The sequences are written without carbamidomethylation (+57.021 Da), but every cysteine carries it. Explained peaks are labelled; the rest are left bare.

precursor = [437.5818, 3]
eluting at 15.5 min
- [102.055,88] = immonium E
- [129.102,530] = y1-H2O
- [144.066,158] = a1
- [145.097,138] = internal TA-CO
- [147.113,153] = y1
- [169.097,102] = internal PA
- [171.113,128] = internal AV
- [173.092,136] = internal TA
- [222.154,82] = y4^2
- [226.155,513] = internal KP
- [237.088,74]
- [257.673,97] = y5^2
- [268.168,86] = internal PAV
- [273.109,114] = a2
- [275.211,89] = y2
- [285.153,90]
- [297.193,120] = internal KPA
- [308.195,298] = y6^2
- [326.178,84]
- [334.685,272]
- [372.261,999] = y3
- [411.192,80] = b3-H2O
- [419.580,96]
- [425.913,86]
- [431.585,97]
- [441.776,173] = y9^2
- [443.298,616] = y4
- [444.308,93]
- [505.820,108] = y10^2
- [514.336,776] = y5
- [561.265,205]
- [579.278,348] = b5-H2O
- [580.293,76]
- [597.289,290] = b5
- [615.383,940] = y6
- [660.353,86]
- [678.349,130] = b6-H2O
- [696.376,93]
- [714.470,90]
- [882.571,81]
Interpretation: [Acetyl]-EEKPAVTAAPKK - 99%
Formula: C58H99N15O19 | Monoisotopic mass: 1309.7242 Da | Error: -0.5 ppm | Intensity explained: 83% | Bond coverage: 9 of 11 | Protein match: Alpha-crystallin B chain (CRYAB, P02511) | Position in protein: 164-175 | Precursor neutral mass: 1309.724 Da | Residues whose order the peaks leave open: E1-E2, P4-A5

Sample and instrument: Organism: Homo sapiens. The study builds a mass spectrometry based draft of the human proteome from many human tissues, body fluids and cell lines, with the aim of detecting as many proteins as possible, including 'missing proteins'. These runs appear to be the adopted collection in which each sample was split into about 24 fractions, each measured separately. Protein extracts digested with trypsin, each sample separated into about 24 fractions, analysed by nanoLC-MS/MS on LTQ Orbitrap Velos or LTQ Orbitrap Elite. Digestion enzyme: trypsin. Peptides were fragmented with HCD.